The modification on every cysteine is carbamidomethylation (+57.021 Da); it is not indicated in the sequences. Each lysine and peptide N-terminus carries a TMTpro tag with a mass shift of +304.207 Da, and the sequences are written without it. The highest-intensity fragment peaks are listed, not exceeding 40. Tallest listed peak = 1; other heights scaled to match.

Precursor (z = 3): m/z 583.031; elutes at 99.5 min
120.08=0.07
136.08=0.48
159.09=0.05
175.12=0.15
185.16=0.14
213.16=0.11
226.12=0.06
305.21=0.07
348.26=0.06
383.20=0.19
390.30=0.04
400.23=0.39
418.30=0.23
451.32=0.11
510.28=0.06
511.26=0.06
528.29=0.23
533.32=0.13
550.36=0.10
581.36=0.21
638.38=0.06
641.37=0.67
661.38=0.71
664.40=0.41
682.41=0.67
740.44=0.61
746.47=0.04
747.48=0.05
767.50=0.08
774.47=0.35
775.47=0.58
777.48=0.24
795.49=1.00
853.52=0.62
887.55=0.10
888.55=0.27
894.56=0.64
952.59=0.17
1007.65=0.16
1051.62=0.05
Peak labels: b4 at 795.49; b3 at 682.41; y5 at 641.37; b5 at 894.56; y7 at 853.52; y6 at 740.44; imm. Y at 136.08; b3-H2O at 664.40; y3 at 400.23; b4-H2O at 777.48; b1 at 418.30; y4 at 528.29; b2 at 581.36; y3-NH3 at 383.20; y8 at 952.59; b6 at 1007.65; y1 at 175.12; internal-LV-CO at 185.16; internal-LV at 213.16; a4 at 767.50; cleaved tag at 305.21; y4-NH3 at 511.26; y4-H2O at 510.28; internal-QP at 226.12; a1 at 390.30
Likeliest peptide: LYTLVLVLQPQR
Confidence: 0.99
PTMs: only the fixed ones | Chemical formula: C76[13C]7H140N18[15N]2O20 | Intensity explained: 74% | Backbone bonds with an ion: 10 of 11 | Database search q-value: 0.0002 | Source protein: Oxidized purine nucleoside triphosphate hydrolase (Nudt1, P53369) | Protein positions: 6-17 | Organism: Rattus norvegicus | Measured neutral mass: 1746.071 Da | Residues whose order the peaks leave open: P10-Q11

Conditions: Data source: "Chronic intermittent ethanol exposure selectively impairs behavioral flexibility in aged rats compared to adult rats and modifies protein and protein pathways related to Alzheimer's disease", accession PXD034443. Source species: Rattus norvegicus. Sample details: material: hippocampus; time: aged (70 weeks old at start); tmt mix: ethanol gavage and water gavage rats; fraction: 12. Digestion: trypsin. The mass spectrometer used for acquisition was Q Exactive HF.